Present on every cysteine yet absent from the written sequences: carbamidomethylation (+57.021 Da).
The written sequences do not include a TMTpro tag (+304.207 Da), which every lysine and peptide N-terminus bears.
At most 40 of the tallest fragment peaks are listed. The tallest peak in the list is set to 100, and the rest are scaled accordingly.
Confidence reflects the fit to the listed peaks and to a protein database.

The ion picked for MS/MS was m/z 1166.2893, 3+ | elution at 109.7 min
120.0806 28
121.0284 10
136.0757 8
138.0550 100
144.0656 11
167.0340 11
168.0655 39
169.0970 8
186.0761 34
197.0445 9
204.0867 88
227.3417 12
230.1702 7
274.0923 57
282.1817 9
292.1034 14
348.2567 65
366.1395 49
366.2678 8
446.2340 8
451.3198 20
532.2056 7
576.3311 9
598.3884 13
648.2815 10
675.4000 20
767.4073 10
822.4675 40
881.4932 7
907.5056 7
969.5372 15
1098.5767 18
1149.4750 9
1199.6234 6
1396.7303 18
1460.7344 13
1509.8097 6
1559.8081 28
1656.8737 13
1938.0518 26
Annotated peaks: y7 = 767.4073 | y13 = 1396.7303 | y14 = 1509.8097 | y18 = 1938.0518 | b3 = 576.3311 | b4 = 675.4000 | b5 = 822.4675 | b6 = 969.5372 | b7 = 1098.5767 | b8 = 1199.6234 | b10 = 1460.7344 | b11 = 1559.8081 | b12 = 1656.8737 | a1 = 348.2567 | int PAL = 282.1817 | F immonium = 120.0806 | Y immonium = 136.0757
Peptide: AAEVFFETFNVPALFISMQAVLSLYATGR, fairly high, 90%
PTMs: only the fixed ones; Chemical formula: C158[13C]7H251N35[15N]2O44S; Calculated mass: 3495.8437 Da; Precursor mass error: +0.7 ppm; Backbone bonds with an ion: 12 of 28; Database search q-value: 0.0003; Observed mass: 3495.846 Da; Stretches of unproven order: A1-E3, F9-N10, A13-F15, S17-L22, S23-R29

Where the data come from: The sample under study is from Rattus norvegicus. Recorded for this sample: material: hippocampus; time: young adult (8 weeks old at start); tmt mix: ethanol gavage and water gavage rats; fraction: 15. Protease used: trypsin. Instrument = Q Exactive HF.